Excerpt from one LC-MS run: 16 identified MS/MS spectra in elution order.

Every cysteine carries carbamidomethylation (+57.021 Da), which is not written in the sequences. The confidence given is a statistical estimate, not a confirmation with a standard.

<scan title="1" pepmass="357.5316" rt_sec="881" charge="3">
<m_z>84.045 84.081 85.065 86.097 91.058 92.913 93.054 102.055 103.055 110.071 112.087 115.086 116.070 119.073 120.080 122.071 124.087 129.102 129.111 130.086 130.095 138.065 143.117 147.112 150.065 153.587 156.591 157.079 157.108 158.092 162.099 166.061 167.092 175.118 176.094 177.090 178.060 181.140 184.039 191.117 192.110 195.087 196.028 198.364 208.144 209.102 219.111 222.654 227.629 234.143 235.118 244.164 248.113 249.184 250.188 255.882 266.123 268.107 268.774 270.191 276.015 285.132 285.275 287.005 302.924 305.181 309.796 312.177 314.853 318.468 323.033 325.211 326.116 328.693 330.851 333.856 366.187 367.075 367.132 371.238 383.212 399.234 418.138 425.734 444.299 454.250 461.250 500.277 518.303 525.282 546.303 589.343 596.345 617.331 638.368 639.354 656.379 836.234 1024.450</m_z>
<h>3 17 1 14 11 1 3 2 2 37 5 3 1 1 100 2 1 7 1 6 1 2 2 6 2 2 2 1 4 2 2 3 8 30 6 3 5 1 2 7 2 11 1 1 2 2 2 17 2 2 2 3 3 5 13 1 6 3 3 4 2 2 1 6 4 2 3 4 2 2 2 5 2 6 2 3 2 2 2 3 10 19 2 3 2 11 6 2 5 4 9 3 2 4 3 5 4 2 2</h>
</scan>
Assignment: RIEFAAAHR, 99%
Modifications: none
Precursor mass error: -4.8 ppm
Cleavages seen: 7 of 8
Source protein: 6-carboxy-5,6,7,8-tetrahydropterin synthase (NITMOv2_4338, A0A0K2GIL9)
Location: 9-17
Ions assigned:
84.045	Imm-E-H2O
86.097	Imm-L/I
102.055	Imm-E
110.071	Imm-H
112.087	Imm-R-NH3
120.080	Imm-F
129.111	a1
156.591	y2++
157.108	y1-H2O
158.092	y1-NH3
175.118	y1
191.117	b3-H2O++
192.110	y3++
209.102	int(AH)
219.111	y4-NH3++
227.629	y4++
270.191	b2
312.177	y2
366.187	y3-NH3
371.238	a3
383.212	y3
399.234	b3
454.250	y4
518.303	a4
525.282	y5
546.303	b4
589.343	a5
617.331	b5

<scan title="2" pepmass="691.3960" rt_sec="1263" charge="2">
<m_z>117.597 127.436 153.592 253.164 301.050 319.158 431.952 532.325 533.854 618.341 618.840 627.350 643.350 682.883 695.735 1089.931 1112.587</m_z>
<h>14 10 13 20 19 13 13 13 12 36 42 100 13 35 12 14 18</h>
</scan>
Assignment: LRELAGVPARGDK, 90%
Modifications: none
Precursor mass error: -4.6 ppm
Cleavages seen: 4 of 12
Source protein: Protein RecA (recA, A0A0K2GE94)
Location: 325-337
Ions assigned:
253.164	b2-NH3
319.158	y3
532.325	b10++
618.341	b12++
618.840	b12++ isotope
643.350	y6
682.883	prec-NH3++
1112.587	y11

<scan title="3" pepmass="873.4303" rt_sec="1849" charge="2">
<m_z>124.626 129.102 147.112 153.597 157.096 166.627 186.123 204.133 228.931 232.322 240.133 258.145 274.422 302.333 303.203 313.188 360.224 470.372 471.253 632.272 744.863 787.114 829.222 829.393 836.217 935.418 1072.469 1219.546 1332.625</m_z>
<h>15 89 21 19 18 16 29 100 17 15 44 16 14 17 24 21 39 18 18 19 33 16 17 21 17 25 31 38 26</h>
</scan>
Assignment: EKGVLFHCDATQGVGK, 99%
Modifications: only the fixed ones
Precursor mass error: -6.1 ppm
Cleavages seen: 9 of 15
Source protein: Cysteine desulfurase IscS (iscS, A0A0K2GIC1)
Location: 171-186
Ions assigned:
129.102	y1-H2O
147.112	y1
157.096	int(GV)
186.123	y2-H2O
204.133	y2
240.133	b2-H2O
258.145	b2
303.203	y3
360.224	y4
471.253	y5-NH3
744.863	y14++
935.418	y9
1072.469	y10
1219.546	y11
1332.625	y12

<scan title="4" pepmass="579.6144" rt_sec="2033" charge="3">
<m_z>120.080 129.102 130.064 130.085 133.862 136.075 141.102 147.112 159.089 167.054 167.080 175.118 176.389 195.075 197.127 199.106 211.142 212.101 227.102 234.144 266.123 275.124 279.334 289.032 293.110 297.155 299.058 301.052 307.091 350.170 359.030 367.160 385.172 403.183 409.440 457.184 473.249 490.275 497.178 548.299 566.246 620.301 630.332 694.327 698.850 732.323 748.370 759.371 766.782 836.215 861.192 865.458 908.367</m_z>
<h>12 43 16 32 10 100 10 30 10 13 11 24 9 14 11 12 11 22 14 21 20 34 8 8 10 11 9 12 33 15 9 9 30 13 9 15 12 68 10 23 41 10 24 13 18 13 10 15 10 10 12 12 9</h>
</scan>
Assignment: NPEIQAAHQQWEASK, 90%
Modifications: none
Precursor mass error: -3.7 ppm
Cleavages seen: 6 of 14
Source protein: Putative heavy metal efflux pump protein CzcC (NITMOv2_2911, A0A0K2GFD8)
Location: 46-60
Ions assigned:
129.102	y1-H2O
130.085	y1-NH3
147.112	y1
159.089	Imm-W
195.075	b2-NH3
212.101	b2
234.144	y2
620.301	y5
698.850	y12++
748.370	y6
Probable co-eluting peptide: HHQYPSYEGM[Oxidation]PAFR, charge 3, m/z 579.26; its peaks: y1 175.118, b2 275.124, b3 403.183, y4 490.275, b4 566.246, y6 694.327

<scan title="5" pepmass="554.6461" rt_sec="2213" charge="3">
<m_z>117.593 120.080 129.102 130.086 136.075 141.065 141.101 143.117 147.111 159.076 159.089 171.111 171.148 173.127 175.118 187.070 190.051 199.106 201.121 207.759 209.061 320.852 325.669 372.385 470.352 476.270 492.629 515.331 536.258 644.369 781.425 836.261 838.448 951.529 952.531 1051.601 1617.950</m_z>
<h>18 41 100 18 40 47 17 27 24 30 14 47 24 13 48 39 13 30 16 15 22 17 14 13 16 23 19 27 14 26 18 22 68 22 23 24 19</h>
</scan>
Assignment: GEPTKVVIGHENILR, 99%
Modifications: none
Precursor mass error: -5.8 ppm
Cleavages seen: 7 of 14
Source protein: Acyl-[acyl-carrier-protein]--UDP-N-acetylglucosamine O-acyltransferase (lpxA, A0A0K2GG54)
Location: 74-88
Ions assigned:
159.076	a2
175.118	y1
187.070	b2
476.270	y8++
515.331	y4
644.369	y5
781.425	y6
838.448	y7
951.529	y8
952.531	y8 isotope

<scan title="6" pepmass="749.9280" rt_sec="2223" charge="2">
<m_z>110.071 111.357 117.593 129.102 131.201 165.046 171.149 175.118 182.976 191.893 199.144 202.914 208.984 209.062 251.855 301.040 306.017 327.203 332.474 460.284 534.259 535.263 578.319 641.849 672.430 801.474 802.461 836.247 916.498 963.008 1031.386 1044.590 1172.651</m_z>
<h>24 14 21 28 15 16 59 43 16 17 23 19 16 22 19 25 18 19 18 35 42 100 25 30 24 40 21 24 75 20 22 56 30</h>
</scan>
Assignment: VVQQKDELVTALR, 99%
Modifications: none
Precursor mass error: -6.7 ppm
Cleavages seen: 8 of 12
Source protein: Mercuric reductase (merA, A0A0K2GIB4)
Location: 170-182
Ions assigned:
171.149	a2
175.118	y1
199.144	b2
327.203	b3
460.284	y4
578.319	y10-NH3++
641.849	y11-H2O++
672.430	y6
801.474	y7
916.498	y8
1044.590	y9
1172.651	y10

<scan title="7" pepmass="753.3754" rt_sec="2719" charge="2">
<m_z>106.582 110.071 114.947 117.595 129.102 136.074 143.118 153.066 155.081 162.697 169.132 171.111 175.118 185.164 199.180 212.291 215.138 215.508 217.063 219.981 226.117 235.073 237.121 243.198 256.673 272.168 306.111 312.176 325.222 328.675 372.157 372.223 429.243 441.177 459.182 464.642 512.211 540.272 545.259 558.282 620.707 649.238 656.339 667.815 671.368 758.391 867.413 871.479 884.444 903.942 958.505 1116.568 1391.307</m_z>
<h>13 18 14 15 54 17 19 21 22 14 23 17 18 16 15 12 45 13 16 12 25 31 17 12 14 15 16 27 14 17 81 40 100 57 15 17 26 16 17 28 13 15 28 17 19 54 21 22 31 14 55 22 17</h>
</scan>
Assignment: EIM[Oxidation]SASLSLEGPQK, 99%
Modifications: oxidation on M3
Precursor mass error: -5.4 ppm
Cleavages seen: 8 of 13
Source protein: Bifunctional chorismate mutase/prephenate dehydratase (pheA, A0A0K2G777)
Location: 78-91
Ions assigned:
129.102	y1-H2O
215.138	a2
372.157	b3-H2O
372.223	y3
429.243	y4
459.182	b4-H2O
540.272	y5-H2O
558.282	y5
671.368	y6
758.391	y7
871.479	y8
958.505	y9
1116.568	y11

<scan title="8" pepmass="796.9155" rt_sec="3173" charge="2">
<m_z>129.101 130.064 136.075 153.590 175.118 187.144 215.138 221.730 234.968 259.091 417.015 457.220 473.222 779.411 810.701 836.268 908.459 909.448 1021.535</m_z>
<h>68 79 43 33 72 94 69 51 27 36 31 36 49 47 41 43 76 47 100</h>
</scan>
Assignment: TLEEVIEFKNTGGR, 90%
Modifications: none
Precursor mass error: -2.6 ppm
Cleavages seen: 6 of 13
Source protein: Methylamine utilization protein MauG (ccA1, A0A0K2G8U7)
Location: 275-288
Ions assigned:
175.118	y1
187.144	a2
215.138	b2
259.091	int(EE)
473.222	b4
779.411	y7
908.459	y8
1021.535	y9

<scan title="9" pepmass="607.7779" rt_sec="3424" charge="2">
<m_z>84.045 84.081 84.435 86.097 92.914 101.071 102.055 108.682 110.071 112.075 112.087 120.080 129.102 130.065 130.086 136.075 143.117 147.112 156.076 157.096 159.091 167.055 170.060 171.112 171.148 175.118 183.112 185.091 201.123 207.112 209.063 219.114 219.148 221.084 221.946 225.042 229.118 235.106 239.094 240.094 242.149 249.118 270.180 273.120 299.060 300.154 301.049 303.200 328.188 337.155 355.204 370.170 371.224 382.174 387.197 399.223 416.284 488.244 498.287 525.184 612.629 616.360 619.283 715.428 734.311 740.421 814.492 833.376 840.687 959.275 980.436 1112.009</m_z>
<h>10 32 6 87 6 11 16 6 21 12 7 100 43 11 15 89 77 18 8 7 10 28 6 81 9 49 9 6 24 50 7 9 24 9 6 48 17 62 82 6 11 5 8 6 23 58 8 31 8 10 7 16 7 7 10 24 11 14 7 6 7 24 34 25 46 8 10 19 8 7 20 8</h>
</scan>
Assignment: YAFVDMTPDR, 99%
Modifications: none
Precursor mass error: -2.1 ppm
Cleavages seen: 7 of 9
Source protein: RRM domain-containing protein (NITMOv2_3975, A0A0K2GHL5)
Location: 42-51
Ions assigned:
112.087	Imm-R-NH3
120.080	Imm-F
136.075	Imm-Y
175.118	y1
207.112	a2
235.106	b2
273.120	y2-NH3
370.170	y3-NH3
382.174	b3
387.197	y3
488.244	y4
619.283	y5
734.311	y6
833.376	y7
980.436	y8

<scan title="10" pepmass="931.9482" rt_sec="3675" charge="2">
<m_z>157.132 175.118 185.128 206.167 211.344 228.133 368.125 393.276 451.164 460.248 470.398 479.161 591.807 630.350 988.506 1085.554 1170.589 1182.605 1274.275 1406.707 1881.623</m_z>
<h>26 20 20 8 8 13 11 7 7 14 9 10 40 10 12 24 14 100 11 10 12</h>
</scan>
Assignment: ALEYGM[Oxidation]PPTAGEGIGIDR, 90%
Modifications: oxidation on M6
Precursor mass error: -3.3 ppm
Cleavages seen: 7 of 17
Source protein: Lysine--tRNA ligase (lysU, A0A0K2GCL3)
Location: 452-469
Ions assigned:
157.132	a2
175.118	y1
185.128	b2
228.133	int(GIG)
368.125	int(YGM[Oxidation])
460.248	y4
591.807	y12++
630.350	y6
988.506	y10
1085.554	y11
1182.605	y12

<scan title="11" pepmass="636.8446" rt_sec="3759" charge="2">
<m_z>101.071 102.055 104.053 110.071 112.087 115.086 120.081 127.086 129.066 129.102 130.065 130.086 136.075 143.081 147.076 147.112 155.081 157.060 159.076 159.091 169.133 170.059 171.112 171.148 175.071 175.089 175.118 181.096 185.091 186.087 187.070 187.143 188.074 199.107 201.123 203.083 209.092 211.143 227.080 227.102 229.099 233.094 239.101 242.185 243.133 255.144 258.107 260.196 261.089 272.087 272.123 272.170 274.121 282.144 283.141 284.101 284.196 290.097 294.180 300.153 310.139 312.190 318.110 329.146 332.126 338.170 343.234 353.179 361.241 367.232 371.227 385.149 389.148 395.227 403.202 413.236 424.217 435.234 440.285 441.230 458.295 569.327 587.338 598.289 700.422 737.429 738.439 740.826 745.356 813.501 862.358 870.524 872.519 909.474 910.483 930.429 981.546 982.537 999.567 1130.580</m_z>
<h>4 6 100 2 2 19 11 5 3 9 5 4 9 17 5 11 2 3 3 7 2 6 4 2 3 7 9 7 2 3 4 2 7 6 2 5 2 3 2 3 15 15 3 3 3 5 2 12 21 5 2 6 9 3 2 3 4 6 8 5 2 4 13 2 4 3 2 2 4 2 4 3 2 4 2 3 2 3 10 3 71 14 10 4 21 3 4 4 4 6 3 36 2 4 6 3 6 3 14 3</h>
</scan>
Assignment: AAMEGLLEPTLK, 99%
Modifications: none
Precursor mass error: -3.8 ppm
Cleavages seen: 10 of 11
Source protein: Translation initiation factor IF-2 (infB, A0A0K2GJQ7)
Location: 728-739
Ions assigned:
102.055	Imm-E
104.053	Imm-M
115.086	a2
129.102	y1-H2O
130.086	y1-NH3
143.081	b2
147.112	y1
159.076	int(EG-CO)
171.112	int(GL)
175.089	int(AM-CO)
181.096	int(PT-H2O)
187.070	int(EG)
199.107	int(PT)
203.083	int(AM)
209.092	int(EP-H2O)
227.102	int(EP)
233.094	int(ME-CO)
242.185	y2-H2O
243.133	int(LE)
260.196	y2
261.089	int(ME)
274.121	b3
282.144	int(EGL-H2O)
284.196	int(GLL)
294.180	int(PTL-H2O)
300.153	int(EGL)
312.190	int(PTL)
318.110	int(MEG)
332.126	int(AME)
343.234	y3-H2O
361.241	y3
385.149	b4-H2O
389.148	int(AMEG)
413.236	int(EGLL)
440.285	y4-H2O
441.230	int(LEPT)
458.295	y4
569.327	y5-H2O
587.338	y5
700.422	y6
813.501	y7
870.524	y8
982.537	y9-NH3
999.567	y9

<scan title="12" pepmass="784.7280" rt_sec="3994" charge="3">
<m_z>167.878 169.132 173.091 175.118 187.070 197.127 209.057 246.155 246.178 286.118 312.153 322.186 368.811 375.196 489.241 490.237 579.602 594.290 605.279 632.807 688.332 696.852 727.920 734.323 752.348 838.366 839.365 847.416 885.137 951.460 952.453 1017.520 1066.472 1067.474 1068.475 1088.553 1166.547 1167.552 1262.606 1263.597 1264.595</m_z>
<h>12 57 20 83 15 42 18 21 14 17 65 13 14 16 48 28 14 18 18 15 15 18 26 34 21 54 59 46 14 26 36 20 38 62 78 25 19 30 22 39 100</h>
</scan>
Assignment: KLGPHVVMDDATAGLIETEEAR, 90%
Modifications: none
Precursor mass error: -7.2 ppm
Cleavages seen: 10 of 21
Source protein: Putative 2,3-bisphosphoglycerate-independent phosphoglycerate mutase (apgM, A0A0K2GIS0)
Location: 114-135
Ions assigned:
175.118	y1
246.155	y2
375.196	y3
605.279	y5
632.807	b12++
688.332	y13++
696.852	b14++
734.323	y6
847.416	y7
1017.520	y9
1088.553	y10

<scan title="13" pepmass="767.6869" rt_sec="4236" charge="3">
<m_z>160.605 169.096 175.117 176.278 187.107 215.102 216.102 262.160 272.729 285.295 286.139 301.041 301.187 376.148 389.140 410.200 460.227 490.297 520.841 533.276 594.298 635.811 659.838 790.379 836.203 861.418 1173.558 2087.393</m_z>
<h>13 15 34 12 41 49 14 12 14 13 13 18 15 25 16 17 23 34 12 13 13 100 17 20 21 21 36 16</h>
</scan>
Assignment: IDCPDYVPAPPSQAQEAWTR, 90%
Modifications: only the fixed ones
Precursor mass error: -6.2 ppm
Cleavages seen: 7 of 19
Source protein: Transcriptional regulator, MarR family (NITMOv2_3818, A0A0K2GGW6)
Location: 194-213
Ions assigned:
175.117	y1
376.148	int(PDY)
389.140	b3
410.200	int(PPSQ)
533.276	y4
635.811	y11++
790.379	y6
861.418	y7
1173.558	y10

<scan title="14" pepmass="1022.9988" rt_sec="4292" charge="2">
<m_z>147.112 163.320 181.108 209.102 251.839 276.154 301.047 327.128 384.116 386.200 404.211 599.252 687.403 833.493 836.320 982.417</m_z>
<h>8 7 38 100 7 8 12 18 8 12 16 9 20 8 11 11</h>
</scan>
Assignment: HAPDNPDSFYTLGLIQEK, 90%
Modifications: none
Precursor mass error: -3.5 ppm
Cleavages seen: 5 of 17
Source protein: Peptidase C14 caspase domain-containing protein (NITMOv2_3180, A0A0K2GFF4)
Location: 366-383
Ions assigned:
147.112	y1
181.108	a2
209.102	b2
276.154	y2
327.128	int(PDN)
386.200	y3-H2O
404.211	y3
687.403	y6

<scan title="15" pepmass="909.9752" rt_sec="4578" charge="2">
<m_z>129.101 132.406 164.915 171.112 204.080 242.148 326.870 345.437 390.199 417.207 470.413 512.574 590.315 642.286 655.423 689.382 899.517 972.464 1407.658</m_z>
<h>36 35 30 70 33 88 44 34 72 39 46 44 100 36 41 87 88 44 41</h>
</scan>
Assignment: GILQYSEEPIVSIDQK, 90%
Modifications: none
Precursor mass error: -2.9 ppm
Cleavages seen: 5 of 15
Source protein: Glyceraldehyde-3-phosphate dehydrogenase (gapA, A0A0K2G8Y1)
Location: 271-286
Ions assigned:
129.101	y1-H2O
171.112	b2
242.148	int(LQ)
390.199	y3
590.315	y5
689.382	y6
899.517	y8

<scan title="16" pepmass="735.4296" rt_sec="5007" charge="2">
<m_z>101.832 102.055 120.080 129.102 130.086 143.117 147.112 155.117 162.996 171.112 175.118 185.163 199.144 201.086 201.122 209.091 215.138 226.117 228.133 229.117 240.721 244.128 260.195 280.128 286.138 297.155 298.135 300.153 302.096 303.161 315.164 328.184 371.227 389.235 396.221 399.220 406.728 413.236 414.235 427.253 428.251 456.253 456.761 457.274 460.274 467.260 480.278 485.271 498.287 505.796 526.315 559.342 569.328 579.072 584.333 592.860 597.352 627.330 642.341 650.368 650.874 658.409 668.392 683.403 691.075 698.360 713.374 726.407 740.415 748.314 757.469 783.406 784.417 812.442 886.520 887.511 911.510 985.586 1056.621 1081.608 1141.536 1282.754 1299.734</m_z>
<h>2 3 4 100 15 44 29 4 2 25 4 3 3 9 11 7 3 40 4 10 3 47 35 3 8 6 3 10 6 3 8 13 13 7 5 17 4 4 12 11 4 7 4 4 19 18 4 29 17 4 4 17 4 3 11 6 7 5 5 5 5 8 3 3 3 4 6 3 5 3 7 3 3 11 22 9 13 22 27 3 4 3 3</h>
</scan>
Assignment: GIDKAVEVVVAELK, 99%
Modifications: none
Precursor mass error: -3.7 ppm
Cleavages seen: 12 of 13
Source protein: Chaperonin GroEL (groEL, A0A0K2G9S5)
Location: 118-131
Ions assigned:
102.055	Imm-E
129.102	y1-H2O
130.086	y1-NH3
143.117	a2
147.112	y1
171.112	b2
199.144	int(VV)
201.086	int(AE)
201.122	int(ID-CO)
229.117	int(ID)
244.128	int(DK)
260.195	y2
286.138	b3
300.153	int(AVE)
315.164	int(DKA)
328.184	int(VEV)
371.227	y3-H2O
389.235	y3
396.221	b4-H2O
399.220	int(AVEV)
406.728	b8++
413.236	int(VAEL)
414.235	b4
427.253	int(VEVV)
428.251	int(IDKA)
456.253	b9++
457.274	a5
460.274	y4
467.260	b5-H2O
485.271	b5
505.796	b10++
559.342	y5
584.333	b6
592.860	y11++
650.368	y12++
650.874	y12++ isotope
658.409	y6
713.374	b7
757.469	y7
812.442	b8
886.520	y8
911.510	b9
985.586	y9
1056.621	y10
1081.608	b11
1299.734	y12

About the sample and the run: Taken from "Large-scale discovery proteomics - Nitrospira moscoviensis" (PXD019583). The sample material stems from Nitrospira moscoviensis. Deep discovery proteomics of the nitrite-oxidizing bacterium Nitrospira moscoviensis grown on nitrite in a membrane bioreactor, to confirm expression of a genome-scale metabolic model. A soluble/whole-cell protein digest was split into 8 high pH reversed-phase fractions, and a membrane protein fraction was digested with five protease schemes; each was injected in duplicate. Conditions of this sample: run type: fraction series; strain: M-1; genome: NZ_CP011801.1; material: cells; medium: NOB mineral salts medium with nitrite; setting: membrane bioreactor, steady state; extract: soluble protein fraction, high pH reversed-phase fractionated; fraction: high pH fraction 4. The proteins were cleaved with trypsin. The data come from Q Exactive.